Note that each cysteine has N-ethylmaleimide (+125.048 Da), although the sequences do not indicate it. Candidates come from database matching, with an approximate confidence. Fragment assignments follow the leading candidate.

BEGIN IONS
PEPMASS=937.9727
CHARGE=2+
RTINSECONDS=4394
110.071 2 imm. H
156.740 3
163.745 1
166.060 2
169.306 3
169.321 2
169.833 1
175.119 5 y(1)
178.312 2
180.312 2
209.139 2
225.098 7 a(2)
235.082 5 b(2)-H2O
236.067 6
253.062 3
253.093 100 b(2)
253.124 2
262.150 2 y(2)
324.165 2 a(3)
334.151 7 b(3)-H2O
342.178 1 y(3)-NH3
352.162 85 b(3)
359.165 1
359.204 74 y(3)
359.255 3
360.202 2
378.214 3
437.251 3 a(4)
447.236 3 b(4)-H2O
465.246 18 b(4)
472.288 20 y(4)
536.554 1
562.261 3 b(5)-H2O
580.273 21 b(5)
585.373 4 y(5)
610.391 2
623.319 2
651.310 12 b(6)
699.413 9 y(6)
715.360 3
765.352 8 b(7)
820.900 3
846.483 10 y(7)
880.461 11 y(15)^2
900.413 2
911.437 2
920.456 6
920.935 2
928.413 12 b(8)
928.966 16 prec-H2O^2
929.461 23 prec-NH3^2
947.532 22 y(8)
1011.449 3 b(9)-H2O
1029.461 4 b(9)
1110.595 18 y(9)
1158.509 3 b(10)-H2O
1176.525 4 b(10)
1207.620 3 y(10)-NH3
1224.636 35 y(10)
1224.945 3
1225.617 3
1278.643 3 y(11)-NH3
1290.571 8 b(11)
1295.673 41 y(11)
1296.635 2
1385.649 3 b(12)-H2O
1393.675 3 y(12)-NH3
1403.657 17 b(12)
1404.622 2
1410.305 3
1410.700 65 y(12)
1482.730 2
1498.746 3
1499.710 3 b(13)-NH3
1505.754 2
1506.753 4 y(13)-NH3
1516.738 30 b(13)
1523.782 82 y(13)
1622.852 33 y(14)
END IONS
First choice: DHVLDANYTFNIIPSR, probability 0.99
PTMs: none | Formula: C84H127N23O26 | Calculated mass: 1873.9323 Da | Precursor mass error: -0.8 ppm | Explained intensity: 91% | Backbone bonds with an ion: 15 of 15 | Observed mass: 1873.931 Da | Termini: one end was not made by the enzyme | Residues the ladder does not order: none

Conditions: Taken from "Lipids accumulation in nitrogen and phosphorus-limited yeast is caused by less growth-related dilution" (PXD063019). Species listed for the study: Yarrowia lipolytica and Rhodotorula toruloides. The sample: strain: IFO0880; material: cells; method: label-free data-dependent acquisition, Orbitrap Fusion Lumos. Protein cleavage by trypsin. Ion dissociation was performed by HCD.